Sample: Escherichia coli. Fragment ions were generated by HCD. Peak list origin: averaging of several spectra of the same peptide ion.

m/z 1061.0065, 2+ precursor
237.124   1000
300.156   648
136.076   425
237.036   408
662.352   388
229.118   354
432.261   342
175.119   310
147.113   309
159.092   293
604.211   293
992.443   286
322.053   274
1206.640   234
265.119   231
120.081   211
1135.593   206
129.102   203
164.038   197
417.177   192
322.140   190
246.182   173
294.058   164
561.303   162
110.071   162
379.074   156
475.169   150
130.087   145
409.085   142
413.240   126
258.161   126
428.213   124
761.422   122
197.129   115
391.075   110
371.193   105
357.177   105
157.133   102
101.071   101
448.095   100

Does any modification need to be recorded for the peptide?
Yes, as follows: a hexose on C4.

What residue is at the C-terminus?
Lysine [K].

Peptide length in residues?
Its length is 19 residues.

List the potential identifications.
TYGC(+162.05)GSAIASSSLVTEWVK
Estimated confidence: near certain

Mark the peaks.
129.102,y1-18
130.087,y1-17
136.076,imm(Y)
147.113,y1
159.092,imm(W)
237.124,a2
246.182,y2
265.119,b2
322.140,b3
417.177,int TEW
432.261,y3
561.303,y4
662.352,y5
761.422,y6
1135.593,y10
1206.640,y11